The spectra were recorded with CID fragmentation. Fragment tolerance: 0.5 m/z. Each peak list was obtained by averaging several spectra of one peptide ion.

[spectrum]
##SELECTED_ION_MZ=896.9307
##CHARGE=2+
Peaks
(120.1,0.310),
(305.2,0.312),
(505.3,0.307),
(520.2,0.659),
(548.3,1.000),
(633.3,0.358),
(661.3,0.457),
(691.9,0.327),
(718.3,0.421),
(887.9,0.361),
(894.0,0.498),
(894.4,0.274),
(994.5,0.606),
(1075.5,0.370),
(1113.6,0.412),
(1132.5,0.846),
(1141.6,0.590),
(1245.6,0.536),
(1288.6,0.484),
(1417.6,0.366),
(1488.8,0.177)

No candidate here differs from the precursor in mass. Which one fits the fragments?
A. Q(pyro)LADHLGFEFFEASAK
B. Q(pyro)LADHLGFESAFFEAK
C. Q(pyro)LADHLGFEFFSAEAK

A
The matched b and y ions number 14 for A, 8 for B and 11 for C.

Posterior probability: 99%
Peaks accounted for: [(120.1, "immonium F"), (305.2, "y3"), (505.3, "y5"), (520.2, "a5"), (548.3, "b5"), (633.3, "a6"), (661.3, "b6"), (691.9, "y12^2+"), (718.3, "b7"), (887.9, "p-18^2+"), (994.5, "b9"), (1075.5, "y9"), (1132.5, "y10"), (1141.6, "b10"), (1245.6, "y11"), (1288.6, "b11"), (1417.6, "b12"), (1488.8, "b13")]